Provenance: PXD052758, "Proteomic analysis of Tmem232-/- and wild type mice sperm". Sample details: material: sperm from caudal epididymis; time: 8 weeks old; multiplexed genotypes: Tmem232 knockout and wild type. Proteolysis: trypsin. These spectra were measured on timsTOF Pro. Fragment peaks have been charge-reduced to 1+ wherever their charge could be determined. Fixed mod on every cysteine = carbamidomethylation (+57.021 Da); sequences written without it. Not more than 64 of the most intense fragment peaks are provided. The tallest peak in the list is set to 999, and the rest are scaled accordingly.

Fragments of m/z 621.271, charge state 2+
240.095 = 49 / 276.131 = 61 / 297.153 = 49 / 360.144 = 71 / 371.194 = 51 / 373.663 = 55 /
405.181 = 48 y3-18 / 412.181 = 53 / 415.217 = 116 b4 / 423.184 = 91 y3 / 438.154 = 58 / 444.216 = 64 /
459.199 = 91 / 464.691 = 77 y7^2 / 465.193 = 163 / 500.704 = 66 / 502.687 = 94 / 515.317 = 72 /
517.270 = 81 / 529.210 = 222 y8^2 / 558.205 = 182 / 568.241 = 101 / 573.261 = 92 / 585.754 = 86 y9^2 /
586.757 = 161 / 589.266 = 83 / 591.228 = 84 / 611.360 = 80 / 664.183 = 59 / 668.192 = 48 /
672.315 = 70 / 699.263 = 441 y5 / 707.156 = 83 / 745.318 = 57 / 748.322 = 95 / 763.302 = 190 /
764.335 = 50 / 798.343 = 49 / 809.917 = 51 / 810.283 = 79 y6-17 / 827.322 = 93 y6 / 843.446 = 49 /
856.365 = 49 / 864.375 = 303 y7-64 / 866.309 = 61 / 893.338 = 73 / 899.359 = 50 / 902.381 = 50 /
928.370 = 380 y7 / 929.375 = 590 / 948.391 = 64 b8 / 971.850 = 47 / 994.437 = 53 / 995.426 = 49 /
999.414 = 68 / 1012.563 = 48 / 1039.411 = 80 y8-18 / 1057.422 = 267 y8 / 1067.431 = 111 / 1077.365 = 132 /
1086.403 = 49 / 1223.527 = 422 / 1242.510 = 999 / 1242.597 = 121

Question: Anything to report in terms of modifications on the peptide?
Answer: Yes, modified as follows: oxidation on M6 and oxidation on M9.

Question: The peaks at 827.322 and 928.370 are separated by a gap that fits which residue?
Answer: That is a gap of 101.048, so it matches threonine (T) (residue mass 101.048).

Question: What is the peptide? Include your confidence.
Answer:
1. ALETQM(ox)EEM(ox)K | 99%

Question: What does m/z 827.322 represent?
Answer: Ion y6 is the peak at m/z 827.322: the last 6 residues (QMEEMK), charge 1+.